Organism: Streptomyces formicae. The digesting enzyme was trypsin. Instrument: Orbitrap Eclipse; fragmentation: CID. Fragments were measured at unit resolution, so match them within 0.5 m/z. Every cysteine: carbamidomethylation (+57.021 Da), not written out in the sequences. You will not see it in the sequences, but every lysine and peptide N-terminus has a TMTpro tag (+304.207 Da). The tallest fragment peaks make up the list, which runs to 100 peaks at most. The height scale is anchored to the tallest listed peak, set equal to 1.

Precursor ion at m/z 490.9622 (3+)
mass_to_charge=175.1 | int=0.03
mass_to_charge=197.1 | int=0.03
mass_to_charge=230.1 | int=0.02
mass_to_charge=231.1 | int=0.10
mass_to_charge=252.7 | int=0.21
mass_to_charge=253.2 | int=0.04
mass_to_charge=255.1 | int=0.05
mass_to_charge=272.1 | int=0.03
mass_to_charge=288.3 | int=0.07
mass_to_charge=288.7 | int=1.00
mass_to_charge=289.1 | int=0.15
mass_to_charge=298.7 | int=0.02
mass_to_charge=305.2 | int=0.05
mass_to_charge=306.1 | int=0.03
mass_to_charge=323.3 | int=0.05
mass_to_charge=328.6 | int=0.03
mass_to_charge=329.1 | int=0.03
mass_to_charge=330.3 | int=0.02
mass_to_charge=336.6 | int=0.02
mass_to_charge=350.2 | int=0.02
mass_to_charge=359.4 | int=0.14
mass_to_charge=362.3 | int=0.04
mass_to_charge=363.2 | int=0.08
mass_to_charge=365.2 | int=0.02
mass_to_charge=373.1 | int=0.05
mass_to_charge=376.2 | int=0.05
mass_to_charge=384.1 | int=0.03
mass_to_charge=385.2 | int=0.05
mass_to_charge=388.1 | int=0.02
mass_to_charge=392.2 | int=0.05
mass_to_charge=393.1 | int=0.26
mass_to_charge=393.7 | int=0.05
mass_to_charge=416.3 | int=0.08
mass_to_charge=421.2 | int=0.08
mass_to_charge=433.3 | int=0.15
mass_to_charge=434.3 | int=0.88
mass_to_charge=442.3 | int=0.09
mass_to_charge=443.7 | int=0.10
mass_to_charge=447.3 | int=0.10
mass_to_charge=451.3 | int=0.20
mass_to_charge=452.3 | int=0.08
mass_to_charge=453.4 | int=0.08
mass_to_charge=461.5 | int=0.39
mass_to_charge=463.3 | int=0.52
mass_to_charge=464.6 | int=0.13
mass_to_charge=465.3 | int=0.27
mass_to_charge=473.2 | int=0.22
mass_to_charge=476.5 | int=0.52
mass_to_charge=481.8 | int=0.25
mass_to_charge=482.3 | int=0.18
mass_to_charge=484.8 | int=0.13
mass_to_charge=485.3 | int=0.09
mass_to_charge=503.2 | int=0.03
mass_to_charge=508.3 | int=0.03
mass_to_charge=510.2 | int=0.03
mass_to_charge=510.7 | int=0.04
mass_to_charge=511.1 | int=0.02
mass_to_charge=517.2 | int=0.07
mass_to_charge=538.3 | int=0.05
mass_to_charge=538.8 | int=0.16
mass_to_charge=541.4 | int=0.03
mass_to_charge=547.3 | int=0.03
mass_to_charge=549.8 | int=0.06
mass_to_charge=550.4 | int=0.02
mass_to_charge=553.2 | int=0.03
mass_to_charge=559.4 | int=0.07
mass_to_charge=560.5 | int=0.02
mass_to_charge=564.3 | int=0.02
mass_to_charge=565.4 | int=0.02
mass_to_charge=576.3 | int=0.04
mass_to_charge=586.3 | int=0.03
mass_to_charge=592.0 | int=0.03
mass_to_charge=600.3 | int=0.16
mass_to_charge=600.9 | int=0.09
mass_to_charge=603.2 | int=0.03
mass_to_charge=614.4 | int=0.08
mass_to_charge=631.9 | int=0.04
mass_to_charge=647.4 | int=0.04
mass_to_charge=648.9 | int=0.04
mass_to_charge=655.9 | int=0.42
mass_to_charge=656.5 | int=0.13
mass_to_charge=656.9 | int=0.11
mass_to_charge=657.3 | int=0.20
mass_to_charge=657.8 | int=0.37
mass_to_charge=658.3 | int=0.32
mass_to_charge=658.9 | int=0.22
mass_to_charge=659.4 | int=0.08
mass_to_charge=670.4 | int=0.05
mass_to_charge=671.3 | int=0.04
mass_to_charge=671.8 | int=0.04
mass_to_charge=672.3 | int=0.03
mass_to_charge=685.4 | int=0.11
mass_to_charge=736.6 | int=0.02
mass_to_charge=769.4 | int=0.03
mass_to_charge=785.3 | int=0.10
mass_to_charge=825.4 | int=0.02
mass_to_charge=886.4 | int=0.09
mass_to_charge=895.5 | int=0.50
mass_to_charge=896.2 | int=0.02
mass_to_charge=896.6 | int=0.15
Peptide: RDPLAQLTPR - 95%
Chemical formula: C58[13C]7H112N18[15N]2O18 | Monoisotopic mass: 1469.8639 Da | Share of listed intensity explained: 24% | Species: Streptomyces formicae | Observed mass: 1469.865 Da
Matched peaks: 175.1 y1+ | 231.1 b1++ | 272.1 y2+ | 288.7 b2++ | 373.1 y3+ | 433.3 a1+ | 461.5 b1+ | 576.3 b2+ | 600.3 b8++ | 614.4 y5+ | 656.5 b3-NH3+ | 685.4 y6+ | 895.5 y8+